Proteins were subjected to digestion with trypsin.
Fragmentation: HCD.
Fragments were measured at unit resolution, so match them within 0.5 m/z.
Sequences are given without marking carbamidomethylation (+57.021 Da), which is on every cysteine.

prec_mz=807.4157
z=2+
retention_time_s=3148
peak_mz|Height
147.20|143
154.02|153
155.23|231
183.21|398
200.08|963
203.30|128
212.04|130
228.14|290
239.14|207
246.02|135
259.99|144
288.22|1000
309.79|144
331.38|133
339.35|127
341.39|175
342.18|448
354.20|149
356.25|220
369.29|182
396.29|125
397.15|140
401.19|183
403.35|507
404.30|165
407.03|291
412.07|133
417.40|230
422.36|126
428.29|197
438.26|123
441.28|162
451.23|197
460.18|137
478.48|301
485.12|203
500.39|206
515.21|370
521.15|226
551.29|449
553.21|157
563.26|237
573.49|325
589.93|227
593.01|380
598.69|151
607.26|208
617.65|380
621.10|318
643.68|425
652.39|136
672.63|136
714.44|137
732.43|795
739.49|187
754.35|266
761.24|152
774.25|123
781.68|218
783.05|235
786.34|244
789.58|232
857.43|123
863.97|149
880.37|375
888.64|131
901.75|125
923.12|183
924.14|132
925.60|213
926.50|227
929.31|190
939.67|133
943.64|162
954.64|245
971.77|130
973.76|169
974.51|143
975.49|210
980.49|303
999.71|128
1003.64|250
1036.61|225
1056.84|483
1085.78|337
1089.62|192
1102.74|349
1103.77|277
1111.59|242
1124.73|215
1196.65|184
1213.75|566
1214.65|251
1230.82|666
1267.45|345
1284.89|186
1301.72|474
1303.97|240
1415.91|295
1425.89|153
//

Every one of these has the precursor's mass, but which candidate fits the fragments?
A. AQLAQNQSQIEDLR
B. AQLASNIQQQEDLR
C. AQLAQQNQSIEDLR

Chosen: C (AQLAQQNQSIEDLR). Matches (b and y ions) = 8 for A, 7 for B and 10 for C.

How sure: 99%
Ions assigned: 288.22: y2 | 403.35: y3 | 732.43: y6 | 1102.74: y9 | 1230.82: y10 | 1301.72: y11 | 200.08: b2 | 754.35: b7 | 714.44: y6-H2O | 183.21: b2-NH3 | 356.25: a4 | 404.30: y3 M+1 | 1103.77: y9 M+1